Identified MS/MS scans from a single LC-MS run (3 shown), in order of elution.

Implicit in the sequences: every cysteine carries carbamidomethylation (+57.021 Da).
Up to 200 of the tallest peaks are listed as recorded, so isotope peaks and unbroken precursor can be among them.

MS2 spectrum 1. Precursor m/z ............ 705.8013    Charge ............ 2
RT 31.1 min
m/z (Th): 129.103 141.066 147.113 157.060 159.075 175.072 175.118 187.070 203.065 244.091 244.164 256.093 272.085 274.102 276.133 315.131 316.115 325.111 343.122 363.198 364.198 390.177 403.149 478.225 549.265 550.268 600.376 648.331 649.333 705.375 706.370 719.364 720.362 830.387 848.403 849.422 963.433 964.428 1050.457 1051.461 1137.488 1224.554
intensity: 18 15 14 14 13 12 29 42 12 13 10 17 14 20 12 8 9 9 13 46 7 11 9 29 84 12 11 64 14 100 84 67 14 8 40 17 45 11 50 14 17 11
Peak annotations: 549.265 y5 | 719.364 y7 | 648.331 y6 | 1050.457 y10 | 363.198 y3 | 963.433 y9 | 187.070 b2 | 848.403 y8 | 478.225 y4 | 175.118 y1 | 274.102 b3 | 1137.488 y11 | 256.093 b3-H2O | 720.362 y7 M+1 | 1051.461 y10 M+1 | 649.333 y6 M+1 | 157.060 internal-SS-H2O | 159.075 a2 | 343.122 b4-H2O | 175.072 internal-SS | 550.268 y5 M+1 | 203.065 internal-DS | 964.428 y9 M+1 | 316.115 internal-DEA | 830.387 y8-H2O | 364.198 y3 M+1
Best match: ADSSSDEAVADTSR
Conf.: 99%

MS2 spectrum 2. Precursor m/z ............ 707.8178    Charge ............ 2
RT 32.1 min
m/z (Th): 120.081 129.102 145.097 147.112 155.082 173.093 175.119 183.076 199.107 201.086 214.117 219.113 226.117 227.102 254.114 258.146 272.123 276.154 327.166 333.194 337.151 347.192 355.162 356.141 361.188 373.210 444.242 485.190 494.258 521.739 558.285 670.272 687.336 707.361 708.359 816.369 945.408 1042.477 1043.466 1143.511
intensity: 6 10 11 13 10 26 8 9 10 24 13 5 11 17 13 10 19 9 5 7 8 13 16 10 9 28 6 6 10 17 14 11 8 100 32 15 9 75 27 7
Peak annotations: 373.210 y3 | 173.093 a2 | 201.086 b2 | 272.123 b3 | 521.739 y10 2+ | 227.102 internal-PE | 355.162 b4-H2O | 816.369 y8 | 558.285 y6 | 147.112 y1 | 254.114 b3-H2O | 226.117 internal-GAP | 199.107 internal-TP | 129.102 y1-H2O | 356.141 internal-PEE | 258.146 y2-H2O | 945.408 y9 | 276.154 y2 | 183.076 b2-H2O | 1143.511 y11 | 444.242 y4
Best match: EAATPEEEGGAPEK
Conf.: 99%

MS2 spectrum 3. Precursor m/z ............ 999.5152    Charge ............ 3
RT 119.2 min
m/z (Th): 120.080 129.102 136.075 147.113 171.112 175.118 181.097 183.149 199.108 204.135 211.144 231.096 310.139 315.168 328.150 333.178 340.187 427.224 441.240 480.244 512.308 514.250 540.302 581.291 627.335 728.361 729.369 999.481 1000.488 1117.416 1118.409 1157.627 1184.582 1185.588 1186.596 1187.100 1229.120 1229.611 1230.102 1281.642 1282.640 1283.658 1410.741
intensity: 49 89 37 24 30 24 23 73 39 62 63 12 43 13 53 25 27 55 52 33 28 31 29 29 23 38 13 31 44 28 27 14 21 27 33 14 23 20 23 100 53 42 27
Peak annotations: 1281.642 y11 | 129.102 y1-H2O | 183.149 a2 | 211.144 b2 | 204.135 y2 | 328.150 internal-PTE | 1282.640 y11 M+1 | 441.240 b4 | 120.080 imm F | 310.139 internal-PTE-H2O | 199.108 internal-PT | 728.361 y6 | 136.075 imm Y | 1186.596 y10 M+2 | 480.244 y4 | 514.250 internal-PTEVS | 171.112 internal-PT-CO | 540.302 b5 | 581.291 y5 | 512.308 a5 | 1185.588 y10 M+1 | 333.178 y3 | 147.113 y1 | 1229.120 y21 2+ | 181.097 internal-PT-H2O | 627.335 b6 | 1184.582 y10 | 315.168 y3-H2O | 729.369 y6 M+1 | 231.096 internal-TE
Best match: LPTEVSPINYSLCLKPDLLDFTFEGK
Conf.: 90%

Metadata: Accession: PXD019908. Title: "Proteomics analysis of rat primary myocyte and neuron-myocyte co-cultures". Sample source (organism): Rattus norvegicus. The protease used was trypsin. Spectra were acquired on Q Exactive.